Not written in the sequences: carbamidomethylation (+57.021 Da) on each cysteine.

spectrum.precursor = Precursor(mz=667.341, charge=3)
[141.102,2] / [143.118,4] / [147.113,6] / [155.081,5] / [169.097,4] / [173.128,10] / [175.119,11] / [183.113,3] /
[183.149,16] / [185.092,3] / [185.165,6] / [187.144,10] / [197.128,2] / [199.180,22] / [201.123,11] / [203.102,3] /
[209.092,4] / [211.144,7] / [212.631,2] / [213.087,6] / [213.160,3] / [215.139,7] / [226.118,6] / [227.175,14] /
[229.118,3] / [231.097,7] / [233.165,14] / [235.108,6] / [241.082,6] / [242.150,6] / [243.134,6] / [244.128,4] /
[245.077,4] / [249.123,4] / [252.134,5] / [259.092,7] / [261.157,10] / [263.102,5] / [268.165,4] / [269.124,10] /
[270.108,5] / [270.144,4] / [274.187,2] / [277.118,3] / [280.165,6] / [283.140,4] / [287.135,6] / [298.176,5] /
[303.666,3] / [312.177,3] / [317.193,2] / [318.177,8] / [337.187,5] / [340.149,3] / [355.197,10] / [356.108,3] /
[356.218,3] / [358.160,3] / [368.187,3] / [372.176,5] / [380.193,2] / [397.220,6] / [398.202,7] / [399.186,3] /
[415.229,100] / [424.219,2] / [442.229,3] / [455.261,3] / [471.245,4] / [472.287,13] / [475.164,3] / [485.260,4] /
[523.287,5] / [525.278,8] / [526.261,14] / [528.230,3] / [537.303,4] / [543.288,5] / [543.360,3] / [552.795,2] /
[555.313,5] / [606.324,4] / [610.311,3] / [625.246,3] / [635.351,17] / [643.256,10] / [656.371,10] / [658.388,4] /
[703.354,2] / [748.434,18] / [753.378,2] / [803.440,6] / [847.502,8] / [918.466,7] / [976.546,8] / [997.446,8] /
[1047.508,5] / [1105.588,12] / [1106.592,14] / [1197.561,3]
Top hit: ISPIGSPATEEDFLQPGNK
How sure: 99%
Modified residues: none | Monoisotopic mass: 1998.9898 Da | Share of listed intensity explained: 42% | Bond coverage: 12 of 18 | Protein's organism: Aliivibrio salmonicida | Observed mass: 1999.001 Da | Residues whose order the peaks leave open: I1-S2, I4-S6, P7-E10
Ion assignments:
mz,ion
147.113,y1
173.128,a2
183.113,b2-H2O
201.123,b2
244.128,y2-NH3
252.134,int. PAT-H2O
261.157,y2
268.165,int. PIG
269.124,int. PGN
270.144,int. PAT
280.165,b3-H2O
283.140,int. QPG
298.176,b3
318.177,y3
355.197,int. SPIG
397.220,y4-H2O
398.202,y4-NH3
399.186,int. PATE
415.229,y4
475.164,int. TEED
523.287,int. PIGSPA
526.261,y5-NH3
528.230,int. PATEE
537.303,b6-H2O
543.288,y5
555.313,b6
643.256,int. PATEED
656.371,y6
803.440,y7
918.466,y8
1047.508,y9
1197.561,b12
Looks chimeric with: ILEEVIYPTVR, charge 2, m/z 666.38; its peaks: y1 175.119, b2 227.175, y2 274.187, b3 356.218, y4 472.287, b4 485.260, y5 635.351, y6 748.434, y7 847.502, y8 976.546, y9 1105.588

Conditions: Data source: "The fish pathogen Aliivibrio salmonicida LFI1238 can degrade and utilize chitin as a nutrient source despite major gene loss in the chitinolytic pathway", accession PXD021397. The origin of the sample is Aliivibrio salmonicida LFI1238. Digestion of the proteins employed trypsin. The instrument was Q Exactive, and the fragmentation method was HCD.